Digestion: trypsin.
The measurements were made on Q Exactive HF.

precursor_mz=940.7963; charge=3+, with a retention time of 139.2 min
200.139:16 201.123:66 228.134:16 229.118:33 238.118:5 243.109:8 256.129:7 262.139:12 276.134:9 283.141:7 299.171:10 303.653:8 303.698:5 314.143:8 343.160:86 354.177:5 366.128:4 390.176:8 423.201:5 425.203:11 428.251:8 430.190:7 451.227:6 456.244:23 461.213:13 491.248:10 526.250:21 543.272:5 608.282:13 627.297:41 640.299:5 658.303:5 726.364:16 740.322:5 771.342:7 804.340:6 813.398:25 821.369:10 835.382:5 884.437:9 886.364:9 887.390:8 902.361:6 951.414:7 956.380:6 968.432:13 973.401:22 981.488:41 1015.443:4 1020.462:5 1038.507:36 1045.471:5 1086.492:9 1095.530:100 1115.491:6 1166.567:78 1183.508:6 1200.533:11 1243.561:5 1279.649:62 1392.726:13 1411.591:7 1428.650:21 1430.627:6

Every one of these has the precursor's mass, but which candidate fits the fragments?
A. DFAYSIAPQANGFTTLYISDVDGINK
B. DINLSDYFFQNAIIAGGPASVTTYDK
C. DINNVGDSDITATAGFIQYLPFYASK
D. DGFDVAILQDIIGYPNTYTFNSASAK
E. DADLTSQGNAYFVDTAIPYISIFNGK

It is B, DINLSDYFFQNAIIAGGPASVTTYDK. Ion matches (b and y): 1 for A, 23 for B, 2 for C, 0 for D and 0 for E.

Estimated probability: 0.99
Fragment ions: internal IN-CO 200.139, a2 201.123, internal IN 228.134, b2 229.118, internal PAS-H2O 238.118, internal QN 243.109, internal PAS 256.129, y2 262.139, internal FQ 276.134, internal AGGP 283.141, internal NAI 299.171, internal QNA 314.143, b3 343.160, internal SDY 366.128, internal FQN 390.176, internal FFQ 423.201, y3 425.203, a4 428.251, internal NLSD 430.190, b4 456.244, internal FQNA 461.213, y9++ 491.248, y4 526.250, b5 543.272, y5 627.297, b6-H2O 640.299, b6 658.303, y6 726.364, b7-NH3 804.340, y7 813.398, b7 821.369, y8 884.437, b8-NH3 951.414, b8 968.432, y9 981.488, y10 1038.507, y11 1095.530, y12 1166.567, b10 1243.561, y13 1279.649, y14 1392.726, b12 1428.650